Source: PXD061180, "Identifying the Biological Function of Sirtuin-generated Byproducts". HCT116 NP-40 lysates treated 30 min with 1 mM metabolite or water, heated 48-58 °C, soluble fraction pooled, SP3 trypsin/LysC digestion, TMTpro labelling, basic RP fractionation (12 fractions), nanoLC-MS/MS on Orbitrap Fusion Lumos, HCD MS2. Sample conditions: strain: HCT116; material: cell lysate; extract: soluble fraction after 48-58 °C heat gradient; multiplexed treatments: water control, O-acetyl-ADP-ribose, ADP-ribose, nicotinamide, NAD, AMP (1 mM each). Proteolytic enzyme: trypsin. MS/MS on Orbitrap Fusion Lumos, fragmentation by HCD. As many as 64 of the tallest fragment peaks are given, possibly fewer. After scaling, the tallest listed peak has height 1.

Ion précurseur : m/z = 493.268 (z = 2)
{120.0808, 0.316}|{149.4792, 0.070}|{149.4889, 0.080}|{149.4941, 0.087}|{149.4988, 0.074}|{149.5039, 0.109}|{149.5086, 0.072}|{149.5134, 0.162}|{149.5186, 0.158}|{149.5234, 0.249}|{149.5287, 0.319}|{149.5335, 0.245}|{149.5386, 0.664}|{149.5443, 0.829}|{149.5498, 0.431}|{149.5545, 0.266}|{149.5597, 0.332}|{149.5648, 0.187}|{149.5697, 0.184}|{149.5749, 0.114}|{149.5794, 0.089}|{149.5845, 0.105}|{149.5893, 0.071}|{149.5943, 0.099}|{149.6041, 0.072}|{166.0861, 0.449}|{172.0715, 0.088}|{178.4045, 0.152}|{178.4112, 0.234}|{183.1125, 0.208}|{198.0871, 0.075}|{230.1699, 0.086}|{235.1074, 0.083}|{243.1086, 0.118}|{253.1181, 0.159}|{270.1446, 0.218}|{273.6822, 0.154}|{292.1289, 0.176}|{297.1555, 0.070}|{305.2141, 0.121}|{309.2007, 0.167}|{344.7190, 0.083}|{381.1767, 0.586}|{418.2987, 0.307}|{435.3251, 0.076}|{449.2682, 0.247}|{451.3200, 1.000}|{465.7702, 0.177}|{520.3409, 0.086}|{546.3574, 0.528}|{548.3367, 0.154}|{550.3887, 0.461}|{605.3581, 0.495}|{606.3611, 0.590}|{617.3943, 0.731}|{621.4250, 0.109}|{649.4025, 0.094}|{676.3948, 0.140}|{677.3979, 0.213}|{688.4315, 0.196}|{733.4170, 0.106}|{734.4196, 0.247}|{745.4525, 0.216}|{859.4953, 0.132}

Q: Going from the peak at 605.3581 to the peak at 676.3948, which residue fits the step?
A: Measured gap 71.0367 versus residue mass 71.0371: a match to alanine (A).

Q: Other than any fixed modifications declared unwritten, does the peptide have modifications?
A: Reportable modification: yes; a TMTpro tag on the N-terminus.

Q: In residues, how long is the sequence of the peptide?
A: It contains 8 residues.

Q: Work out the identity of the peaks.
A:
- 120.0808: immonium F
- 166.0861: y1+
- 235.1074: y2-H2O+
- 253.1181: y2+
- 292.1289: y3-H2O+
- 305.2141: intact tag
- 381.1767: y4+
- 449.2682: b2+
- 520.3409: a3+
- 548.3367: b3+
- 605.3581: b4+
- 676.3948: b5+
- 733.4170: b6+

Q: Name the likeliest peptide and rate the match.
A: [TMTpro]-GSVGAGSF (confident, 98%)

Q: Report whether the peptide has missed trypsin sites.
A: None were missed.

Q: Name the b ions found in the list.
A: b2, b3, b4, b5 and b6.

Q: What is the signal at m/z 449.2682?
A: The signal at m/z 449.2682 is annotated b2+: the first 2 residues (GS), charge 1+.